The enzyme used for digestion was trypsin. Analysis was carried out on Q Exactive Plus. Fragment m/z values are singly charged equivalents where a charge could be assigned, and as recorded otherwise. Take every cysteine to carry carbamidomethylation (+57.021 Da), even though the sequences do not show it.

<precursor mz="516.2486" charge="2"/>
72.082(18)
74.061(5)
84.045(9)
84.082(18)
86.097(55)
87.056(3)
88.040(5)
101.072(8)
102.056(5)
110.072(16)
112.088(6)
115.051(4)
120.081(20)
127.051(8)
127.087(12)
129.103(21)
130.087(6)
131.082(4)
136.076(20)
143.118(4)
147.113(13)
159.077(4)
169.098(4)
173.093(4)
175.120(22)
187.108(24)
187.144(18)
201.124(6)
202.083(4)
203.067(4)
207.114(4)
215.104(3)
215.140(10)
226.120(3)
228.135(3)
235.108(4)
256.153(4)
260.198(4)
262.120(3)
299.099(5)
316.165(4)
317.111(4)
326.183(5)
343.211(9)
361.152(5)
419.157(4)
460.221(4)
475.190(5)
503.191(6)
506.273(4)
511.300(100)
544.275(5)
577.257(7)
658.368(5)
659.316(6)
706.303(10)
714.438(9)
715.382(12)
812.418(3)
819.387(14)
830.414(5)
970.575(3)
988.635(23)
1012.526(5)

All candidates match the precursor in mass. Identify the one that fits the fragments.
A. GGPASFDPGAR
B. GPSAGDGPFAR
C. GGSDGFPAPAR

C, namely GGSDGFPAPAR.

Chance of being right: 99%
Peak identities:
* 87.056 = a2
* 88.040 = immonium D
* 112.088 = immonium R-NH3
* 115.051 = b2
* 120.081 = immonium F
* 175.120 = y1
* 202.083 = b3
* 256.153 = y5++
* 299.099 = b4-H2O
* 316.165 = internal FPA
* 317.111 = b4
* 326.183 = y3-NH3
* 343.211 = y3
* 503.191 = b6-H2O
* 511.300 = y5
* 658.368 = y6
* 715.382 = y7
* 812.418 = y8-H2O
* 830.414 = y8